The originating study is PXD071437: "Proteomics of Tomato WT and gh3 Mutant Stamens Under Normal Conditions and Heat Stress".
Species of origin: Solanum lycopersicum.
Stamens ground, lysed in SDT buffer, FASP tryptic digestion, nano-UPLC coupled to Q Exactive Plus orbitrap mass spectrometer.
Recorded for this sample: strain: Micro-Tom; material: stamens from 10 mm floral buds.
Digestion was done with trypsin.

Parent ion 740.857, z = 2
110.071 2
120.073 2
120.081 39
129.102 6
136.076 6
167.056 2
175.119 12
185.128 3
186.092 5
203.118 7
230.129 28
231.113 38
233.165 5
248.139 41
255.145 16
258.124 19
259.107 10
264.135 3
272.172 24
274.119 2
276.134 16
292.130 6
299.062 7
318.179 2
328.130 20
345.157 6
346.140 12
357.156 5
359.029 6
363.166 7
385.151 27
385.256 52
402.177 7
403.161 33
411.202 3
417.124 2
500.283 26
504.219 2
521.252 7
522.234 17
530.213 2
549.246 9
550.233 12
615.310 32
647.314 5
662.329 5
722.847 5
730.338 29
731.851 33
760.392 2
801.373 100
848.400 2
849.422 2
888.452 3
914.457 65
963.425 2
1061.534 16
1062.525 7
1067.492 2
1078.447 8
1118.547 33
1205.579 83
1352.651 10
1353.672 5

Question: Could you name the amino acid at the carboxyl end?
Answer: Arginine (R).

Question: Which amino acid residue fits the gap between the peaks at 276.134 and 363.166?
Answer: For a gap of 87.032, the match is serine (S), with residue mass 87.032.

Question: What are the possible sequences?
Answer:
1. QFSGFIADDDLPR	99%

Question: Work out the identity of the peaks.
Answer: 120.08 imm(F); 175.12 y1; 185.13 int IA; 248.14 a2; 255.15 y2-NH3; 258.12 b2-H2O; 259.11 b2-NH3; 272.17 y2; 274.12 int FSG-H2O; 276.13 b2; 292.13 int FSG; 318.18 int GFI; 345.16 b3-H2O; 346.14 b3-NH3; 357.16 y6-NH3++; 363.17 b3; 385.26 y3; 402.18 b4-H2O; 403.16 b4-NH3; 417.12 int ADDD; 500.28 y4; 549.25 b5-H2O; 550.23 b5-NH3; 615.31 y5; 662.33 b6-H2O; 730.34 y6; 731.85 precursor-H2O++; 801.37 y7; 848.40 b8-H2O; 914.46 y8; 963.43 b9-H2O; 1061.53 y9; 1078.45 b10-H2O; 1118.55 y10; 1205.58 y11; 1352.65 y12

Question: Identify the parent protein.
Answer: Heme-binding protein 2 (LOC101255814, A0A3Q7HG98), residues 157 to 169.